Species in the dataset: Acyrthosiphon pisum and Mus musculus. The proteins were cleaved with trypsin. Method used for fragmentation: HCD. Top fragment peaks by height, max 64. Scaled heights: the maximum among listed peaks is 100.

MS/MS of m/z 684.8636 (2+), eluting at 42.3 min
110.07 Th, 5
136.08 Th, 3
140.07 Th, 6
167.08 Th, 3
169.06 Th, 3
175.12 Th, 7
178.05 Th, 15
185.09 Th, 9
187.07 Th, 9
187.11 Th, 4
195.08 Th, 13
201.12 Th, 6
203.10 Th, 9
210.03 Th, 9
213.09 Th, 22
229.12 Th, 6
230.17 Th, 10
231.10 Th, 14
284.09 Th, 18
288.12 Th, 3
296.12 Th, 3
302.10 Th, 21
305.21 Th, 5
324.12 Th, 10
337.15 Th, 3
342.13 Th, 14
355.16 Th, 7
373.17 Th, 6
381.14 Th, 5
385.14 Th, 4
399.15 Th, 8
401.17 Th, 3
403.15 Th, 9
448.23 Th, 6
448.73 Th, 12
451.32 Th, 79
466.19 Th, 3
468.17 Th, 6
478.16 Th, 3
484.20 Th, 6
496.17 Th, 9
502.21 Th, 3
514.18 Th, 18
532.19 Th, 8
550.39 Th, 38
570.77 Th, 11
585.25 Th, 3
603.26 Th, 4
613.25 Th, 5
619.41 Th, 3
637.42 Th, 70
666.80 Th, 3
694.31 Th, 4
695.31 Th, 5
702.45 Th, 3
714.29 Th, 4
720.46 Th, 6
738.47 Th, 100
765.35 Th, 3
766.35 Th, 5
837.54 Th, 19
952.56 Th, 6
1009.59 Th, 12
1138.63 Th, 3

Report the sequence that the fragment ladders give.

Precursor record: m/z 684.8636 | charge 2+ | neutral mass 1367.713 Da.

y series from the C-terminal end, starting value H2O + H+ (19.018):
y1 451.32: +432.30 = K(+304.21)
y2 550.39: +99.07 = V
y3 637.42: +87.03 = S
y4 738.47: +101.05 = T
y5 837.54: +99.07 = V
y6 952.56: +115.02 = D
y7 1009.59: +57.03 = G
y8 1138.63: +129.04 = E
Gap between the last y ion and the whole peptide (MH+): 230.09 = possibly E + T, or M + V

b series, N-terminal end first, starting from the mass of a proton (1.007):
b2 231.10: +230.09 = possibly E + T, or M + V
b(n) 532.19: +301.09 = possibly D + W

Combined: <gap 230.09>EGDVTSVK[TMTpro]. These steps give only the mass of each gap.

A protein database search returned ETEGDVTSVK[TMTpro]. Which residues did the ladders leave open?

The gap of 230.09 is ET, calculated 230.090.
Its calculated mass is 1367.710 Da, and the precursor gives 1367.713.

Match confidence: 0.99
What each peak is:
y_4	738.47
y_1	451.32
y_3	637.42
y_2	550.39
b_2-H2O	213.09
int. EGD	302.10
y_5	837.54
b_5-H2O	514.18
int. EGD-H2O	284.09
b_3-H2O	342.13
b_2	231.10
y_7	1009.59
a_2	203.10
int. TEGD	403.15
int. EG	187.07
b_5	532.19
b_4-H2O	399.15
y_6	952.56
y_4-H2O	720.46
int. VT	201.12
int. GDVT	373.17
b_6-H2O	613.25
whole tag	305.21
int. SV	187.11
b_7-H2O	714.29
int. TEG	288.12
int. EG-H2O	169.06
y_8	1138.63
int. EGDV	401.17
y_3-H2O	619.41